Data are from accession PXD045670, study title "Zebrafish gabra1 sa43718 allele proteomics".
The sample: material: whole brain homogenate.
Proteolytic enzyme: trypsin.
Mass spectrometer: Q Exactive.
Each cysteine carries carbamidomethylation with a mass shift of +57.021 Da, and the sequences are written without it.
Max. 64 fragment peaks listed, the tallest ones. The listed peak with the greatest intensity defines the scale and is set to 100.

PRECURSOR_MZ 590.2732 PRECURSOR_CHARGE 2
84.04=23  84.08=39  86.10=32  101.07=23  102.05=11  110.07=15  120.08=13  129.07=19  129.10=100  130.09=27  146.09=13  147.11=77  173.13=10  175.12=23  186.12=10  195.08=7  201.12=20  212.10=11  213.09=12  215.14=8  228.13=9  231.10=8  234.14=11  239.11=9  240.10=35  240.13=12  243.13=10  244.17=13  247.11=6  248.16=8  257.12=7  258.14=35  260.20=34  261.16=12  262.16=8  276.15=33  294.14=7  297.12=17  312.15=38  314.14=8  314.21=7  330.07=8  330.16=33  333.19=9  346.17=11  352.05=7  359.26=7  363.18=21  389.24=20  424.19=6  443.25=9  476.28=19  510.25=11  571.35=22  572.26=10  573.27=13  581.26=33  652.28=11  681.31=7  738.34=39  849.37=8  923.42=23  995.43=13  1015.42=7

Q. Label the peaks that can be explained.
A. 147.11 y1, 276.15 y2, 363.18 y3, 510.25 y4, 681.31 y6, 738.34 y7, 923.42 y9, 257.12 b2, 314.14 b3, 129.10 y1-H2O, 130.09 y1-NH3, 258.14 y2-H2O, 849.37 y8-NH3, 239.11 b2-H2O, 240.10 b2-NH3, 297.12 b3-NH3, 424.19 b4-H2O, 652.28 b7-H2O, 1015.42 b10-H2O, 101.07 a1, 581.26 precursor-H2O++, 84.04 imm(E-H2O), 84.08 imm(K-NH3), 102.05 imm(E), 120.08 imm(F)

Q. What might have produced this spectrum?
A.
  QQGQGGNFSEK, very high

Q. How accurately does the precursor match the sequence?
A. Calculation gives m/z 590.2731, hence an error of +0.2 ppm.